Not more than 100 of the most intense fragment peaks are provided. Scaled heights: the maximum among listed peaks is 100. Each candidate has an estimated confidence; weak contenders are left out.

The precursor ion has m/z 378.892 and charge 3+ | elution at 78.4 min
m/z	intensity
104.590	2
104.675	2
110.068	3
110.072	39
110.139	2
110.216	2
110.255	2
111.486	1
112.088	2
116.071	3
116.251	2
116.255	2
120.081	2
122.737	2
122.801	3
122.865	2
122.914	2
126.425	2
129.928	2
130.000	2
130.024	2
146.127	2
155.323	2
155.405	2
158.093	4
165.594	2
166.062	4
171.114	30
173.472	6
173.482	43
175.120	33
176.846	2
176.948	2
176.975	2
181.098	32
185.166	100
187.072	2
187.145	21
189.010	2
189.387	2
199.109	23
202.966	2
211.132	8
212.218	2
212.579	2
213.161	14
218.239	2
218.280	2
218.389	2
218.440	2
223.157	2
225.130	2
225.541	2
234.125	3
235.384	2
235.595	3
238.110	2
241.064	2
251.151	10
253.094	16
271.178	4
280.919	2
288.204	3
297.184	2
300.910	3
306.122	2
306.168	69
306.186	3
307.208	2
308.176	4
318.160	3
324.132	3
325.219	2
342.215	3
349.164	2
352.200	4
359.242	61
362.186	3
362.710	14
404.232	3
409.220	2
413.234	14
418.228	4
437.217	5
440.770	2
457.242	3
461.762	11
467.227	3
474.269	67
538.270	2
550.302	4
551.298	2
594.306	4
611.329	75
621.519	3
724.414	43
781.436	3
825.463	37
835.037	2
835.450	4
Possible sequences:
* LVPTLHDALR, probability 0.99
PTMs: none
Chemical formula: C51H87N15O14
Monoisotopic mass: 1133.6557 Da
Explained intensity: 77%
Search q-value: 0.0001
Organism: Nitratidesulfovibrio vulgaris
Residues the ladder does not order: L1-V2
Peak assignments: 110.072 (H immonium); 112.088 (R-NH3 immonium); 158.093 (y1-NH3+); 171.114 (int. PT-CO); 175.120 (y1+); 181.098 (int. PT-H2O); 185.166 (a2+); 187.072 (int. DA); 199.109 (int. PT); 213.161 (b2+); 223.157 (int. LH-CO); 251.151 (int. LH); 253.094 (int. HD); 271.178 (y2-NH3+); 288.204 (y2+); 306.168 (y5++); 308.176 (y8+++); 324.132 (int. HDA); 342.215 (y3-NH3+); 352.200 (int. TLH); 359.242 (y3+); 362.710 (y6++); 404.232 (y7-H2O++); 413.234 (y7++); 437.217 (int. LHDA); 457.242 (y4-NH3+); 461.762 (y8++); 467.227 (int. TLHD); 474.269 (y4+); 594.306 (y5-NH3+); 611.329 (y5+); 724.414 (y6+); 825.463 (y7+)

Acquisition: Taxonomy: Nitratidesulfovibrio vulgaris str. Hildenborough. The sample: strain: Hildenborough DSM 644; material: whole cell pellet; treatment: no sulfamethoxazole; dose: 0 µM; medium: hydrogen, acetate, sulfate; time: day 31, late stationary phase; extract: tryptic digest of crude extract. enzyme=trypsin. The fragmentation method was HCD, and the measurements were made on Orbitrap Fusion.